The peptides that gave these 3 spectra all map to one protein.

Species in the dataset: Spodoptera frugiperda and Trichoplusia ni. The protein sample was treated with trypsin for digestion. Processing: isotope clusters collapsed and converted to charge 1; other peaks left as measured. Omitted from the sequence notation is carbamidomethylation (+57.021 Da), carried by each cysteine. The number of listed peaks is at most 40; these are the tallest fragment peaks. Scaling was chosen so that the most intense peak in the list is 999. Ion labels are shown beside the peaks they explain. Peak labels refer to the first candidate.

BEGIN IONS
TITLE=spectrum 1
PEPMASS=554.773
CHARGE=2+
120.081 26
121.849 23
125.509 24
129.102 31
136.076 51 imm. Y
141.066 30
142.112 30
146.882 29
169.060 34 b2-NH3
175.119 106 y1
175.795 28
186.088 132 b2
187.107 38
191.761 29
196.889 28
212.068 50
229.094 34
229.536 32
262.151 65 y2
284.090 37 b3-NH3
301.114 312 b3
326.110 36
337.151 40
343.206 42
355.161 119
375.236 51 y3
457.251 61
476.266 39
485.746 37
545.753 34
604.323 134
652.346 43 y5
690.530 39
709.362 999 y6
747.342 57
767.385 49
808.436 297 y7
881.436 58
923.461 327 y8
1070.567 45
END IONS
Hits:
1) ANDVGNYISR [0.99]

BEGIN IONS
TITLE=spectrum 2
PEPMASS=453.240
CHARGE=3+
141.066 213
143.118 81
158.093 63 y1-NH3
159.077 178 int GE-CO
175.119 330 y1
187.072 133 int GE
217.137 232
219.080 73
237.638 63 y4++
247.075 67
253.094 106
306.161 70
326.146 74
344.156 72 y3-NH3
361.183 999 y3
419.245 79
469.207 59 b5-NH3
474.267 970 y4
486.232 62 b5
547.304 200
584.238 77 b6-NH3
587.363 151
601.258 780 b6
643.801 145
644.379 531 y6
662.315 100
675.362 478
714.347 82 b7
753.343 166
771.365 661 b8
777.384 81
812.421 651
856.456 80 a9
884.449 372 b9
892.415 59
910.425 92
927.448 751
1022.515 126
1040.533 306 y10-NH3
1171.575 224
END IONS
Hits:
1) KGDQGDIGLIGER [0.99]

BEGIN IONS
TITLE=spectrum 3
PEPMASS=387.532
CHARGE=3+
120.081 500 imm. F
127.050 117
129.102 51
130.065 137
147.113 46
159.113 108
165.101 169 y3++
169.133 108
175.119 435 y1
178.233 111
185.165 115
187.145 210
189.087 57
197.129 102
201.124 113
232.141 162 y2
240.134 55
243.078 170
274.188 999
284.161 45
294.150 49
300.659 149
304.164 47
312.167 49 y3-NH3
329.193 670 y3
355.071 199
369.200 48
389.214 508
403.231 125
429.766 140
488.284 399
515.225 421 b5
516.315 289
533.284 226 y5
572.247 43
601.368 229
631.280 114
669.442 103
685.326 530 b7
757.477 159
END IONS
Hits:
1) GERGDIGFPGR [0.99]

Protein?
Collagen alpha-1(IV) chain (LOC113501211, A0A7E5WD26, Trichoplusia ni).